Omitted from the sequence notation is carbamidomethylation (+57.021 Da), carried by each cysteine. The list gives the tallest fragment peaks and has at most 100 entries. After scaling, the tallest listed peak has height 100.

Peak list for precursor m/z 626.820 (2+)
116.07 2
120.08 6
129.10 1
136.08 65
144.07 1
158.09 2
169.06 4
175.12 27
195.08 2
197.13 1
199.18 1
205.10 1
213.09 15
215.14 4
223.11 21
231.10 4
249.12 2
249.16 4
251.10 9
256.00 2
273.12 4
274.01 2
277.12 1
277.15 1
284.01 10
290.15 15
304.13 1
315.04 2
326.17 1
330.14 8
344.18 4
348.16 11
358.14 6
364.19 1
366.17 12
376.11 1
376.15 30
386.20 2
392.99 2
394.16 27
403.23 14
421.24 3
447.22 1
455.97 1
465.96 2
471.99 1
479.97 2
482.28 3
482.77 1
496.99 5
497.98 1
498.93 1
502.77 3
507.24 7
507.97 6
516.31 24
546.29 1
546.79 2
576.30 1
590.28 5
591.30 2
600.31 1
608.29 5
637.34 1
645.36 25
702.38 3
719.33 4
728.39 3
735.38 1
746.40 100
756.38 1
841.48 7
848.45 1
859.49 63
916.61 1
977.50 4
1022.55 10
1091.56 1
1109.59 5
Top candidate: (ac)-TSYLTELIDR (confidence 0.90)
Chemical formula: C55H89N13O20
Theoretical neutral mass: 1251.6347 Da
Bond coverage: 9 of 9
Measured neutral mass: 1251.625 Da
Order taken from the database: none
Peak assignments:
mz,ion
746.40,y6
136.08,Y immonium
859.49,y7
376.15,b3-H2O
175.12,y1
394.16,b3
645.36,y5
516.31,y4
223.11,internal SY-CO
290.15,y2
213.09,b2-H2O
403.23,y3
366.17,a3
1022.55,y8
251.10,internal SY
507.24,b4
841.48,y7-H2O
1109.59,y9
590.28,b5-H2O
608.29,b5
249.16,internal YL-CO
344.18,internal LTE
215.14,internal LT
273.12,y2-NH3
231.10,b2
719.33,b6-H2O
502.77,y8-H2O++
421.24,y7-H2O++
728.39,y6-H2O
386.20,y3-NH3
116.07,a1
158.09,y1-NH3
546.79,y9-H2O++ isotope
144.07,b1
1091.56,y9-H2O
364.19,internal SYL
546.29,y9-H2O++
277.15,internal YL
197.13,internal LT-H2O
326.17,internal LTE-H2O

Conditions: Source species: Homo sapiens. The protein sample was treated with trypsin for digestion. Fragmentation was done with HCD.